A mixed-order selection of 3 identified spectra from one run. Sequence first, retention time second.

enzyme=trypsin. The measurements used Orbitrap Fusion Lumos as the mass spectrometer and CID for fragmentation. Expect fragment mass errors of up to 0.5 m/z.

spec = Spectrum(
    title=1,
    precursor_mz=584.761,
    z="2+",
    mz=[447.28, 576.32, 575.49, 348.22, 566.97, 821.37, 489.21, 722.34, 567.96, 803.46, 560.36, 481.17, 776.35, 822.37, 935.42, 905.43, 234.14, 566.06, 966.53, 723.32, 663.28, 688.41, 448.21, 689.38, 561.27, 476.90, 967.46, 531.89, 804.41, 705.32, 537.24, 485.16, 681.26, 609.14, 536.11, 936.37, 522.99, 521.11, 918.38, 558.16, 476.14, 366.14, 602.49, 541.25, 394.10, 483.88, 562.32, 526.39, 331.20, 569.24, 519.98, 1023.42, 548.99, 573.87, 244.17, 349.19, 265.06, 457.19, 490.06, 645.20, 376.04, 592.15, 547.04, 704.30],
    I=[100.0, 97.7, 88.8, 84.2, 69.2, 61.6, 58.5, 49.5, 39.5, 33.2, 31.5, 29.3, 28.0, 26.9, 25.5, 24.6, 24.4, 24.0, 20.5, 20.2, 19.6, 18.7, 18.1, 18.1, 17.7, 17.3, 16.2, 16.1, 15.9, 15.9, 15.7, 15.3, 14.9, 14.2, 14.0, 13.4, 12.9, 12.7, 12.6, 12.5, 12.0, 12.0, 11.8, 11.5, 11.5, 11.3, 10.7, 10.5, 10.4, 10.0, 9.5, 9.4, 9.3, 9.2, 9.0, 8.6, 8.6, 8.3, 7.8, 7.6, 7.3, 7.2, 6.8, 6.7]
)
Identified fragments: y2+ = 234.14 | y3-NH3+ = 331.20 | y3+ = 348.22 | b3+ = 366.14 | y4+ = 447.28 | y4+ iso1 = 448.21 | b4+ = 481.17 | y8++ = 483.88 | y9++ = 541.25 | y5+ = 560.36 | parent-H2O++ = 575.49 | b5-NH3+ = 592.15 | b5+ = 609.14 | y6+ = 688.41 | b6-H2O+ = 704.30 | b6-NH3+ = 705.32 | b6+ = 722.34 | b6+ iso1 = 723.32 | y7+ = 803.46 | y7+ iso1 = 804.41 | b7+ = 821.37 | b7+ iso1 = 822.37 | b8-NH3+ = 918.38 | b8+ = 935.42 | b8+ iso1 = 936.37 | y8+ = 966.53 | y8+ iso1 = 967.46
Best match: SDM[Dioxidation]DQIVNSK
Confidence in the match: good
Not ruled out: none
Recorded at 11.0 min

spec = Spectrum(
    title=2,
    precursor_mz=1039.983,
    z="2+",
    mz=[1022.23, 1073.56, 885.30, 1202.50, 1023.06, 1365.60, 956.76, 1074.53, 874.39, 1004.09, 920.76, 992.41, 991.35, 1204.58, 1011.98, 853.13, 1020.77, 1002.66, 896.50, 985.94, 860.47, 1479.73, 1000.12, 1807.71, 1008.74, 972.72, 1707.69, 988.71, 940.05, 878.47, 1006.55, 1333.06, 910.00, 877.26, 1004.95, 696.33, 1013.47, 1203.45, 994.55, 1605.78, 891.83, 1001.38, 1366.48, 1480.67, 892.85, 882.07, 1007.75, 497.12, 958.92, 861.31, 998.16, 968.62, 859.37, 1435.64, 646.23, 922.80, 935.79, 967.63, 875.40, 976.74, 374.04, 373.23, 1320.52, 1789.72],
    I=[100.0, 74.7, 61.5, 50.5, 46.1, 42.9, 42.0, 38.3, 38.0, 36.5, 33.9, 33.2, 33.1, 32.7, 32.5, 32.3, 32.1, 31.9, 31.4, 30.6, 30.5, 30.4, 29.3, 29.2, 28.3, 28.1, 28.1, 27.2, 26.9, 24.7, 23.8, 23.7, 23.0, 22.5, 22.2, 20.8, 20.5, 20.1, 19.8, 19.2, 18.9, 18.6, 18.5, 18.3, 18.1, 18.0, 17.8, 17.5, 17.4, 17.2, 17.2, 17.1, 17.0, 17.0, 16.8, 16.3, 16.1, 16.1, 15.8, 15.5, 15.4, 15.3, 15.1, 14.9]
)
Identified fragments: y3+ = 373.23 | b7-H2O+ = 696.33 | b8-H2O+ = 859.37 | y8+ = 875.40 | y16++ = 896.50 | y17++ = 940.05 | b9+ = 1006.55 | b9+ iso1 = 1007.75 | y10+ = 1073.56 | y10+ iso1 = 1074.53 | y11+ = 1202.50 | y11+ iso1 = 1203.45 | b11+ = 1204.58 | y12+ = 1365.60 | y12+ iso1 = 1366.48 | b15+ = 1605.78 | b17-H2O+ = 1789.72 | b17+ = 1807.71
Best match: TVSEALLM[Dioxidation]EPTDDGNTTPR
Confidence in the match: good
Not ruled out: none
Recorded at 46.7 min

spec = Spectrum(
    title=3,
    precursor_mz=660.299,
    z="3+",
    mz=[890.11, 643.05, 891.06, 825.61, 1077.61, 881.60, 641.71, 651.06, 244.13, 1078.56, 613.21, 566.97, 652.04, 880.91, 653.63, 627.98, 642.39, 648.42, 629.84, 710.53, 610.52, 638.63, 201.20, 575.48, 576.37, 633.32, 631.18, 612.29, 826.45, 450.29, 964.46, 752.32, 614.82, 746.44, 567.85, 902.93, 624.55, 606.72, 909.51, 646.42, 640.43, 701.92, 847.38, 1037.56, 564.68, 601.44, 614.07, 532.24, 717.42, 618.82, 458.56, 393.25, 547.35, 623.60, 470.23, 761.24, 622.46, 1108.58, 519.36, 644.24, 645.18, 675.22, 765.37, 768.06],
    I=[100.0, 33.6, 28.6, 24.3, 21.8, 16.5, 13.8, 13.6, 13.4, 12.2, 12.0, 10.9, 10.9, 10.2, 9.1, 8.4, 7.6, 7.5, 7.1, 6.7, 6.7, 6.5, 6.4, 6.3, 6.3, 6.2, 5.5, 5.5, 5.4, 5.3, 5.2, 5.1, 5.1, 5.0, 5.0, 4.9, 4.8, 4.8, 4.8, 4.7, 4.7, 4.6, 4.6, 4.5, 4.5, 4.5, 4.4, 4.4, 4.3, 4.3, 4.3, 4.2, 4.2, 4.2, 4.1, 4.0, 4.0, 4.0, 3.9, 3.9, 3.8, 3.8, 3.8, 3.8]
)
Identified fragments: b2+ = 201.20 | y3+ = 450.29 | b10++ or y9-H2O++ = 566.97 | b11++ = 610.52 | y4+ = 613.21 | y4+ iso1 = 614.07 | y10++ = 653.63 | y11++ = 710.53 | b13++ = 765.37 | y12++ = 768.06 | y13++ = 825.61 | y6+ = 847.38 | y14-H2O++ = 880.91 | y14++ = 890.11 | b15++ = 902.93
Best match: SLEDDIRSDTSFM[Dioxidation]FQR
Confidence in the match: good
Not ruled out: none
Recorded at 62.4 min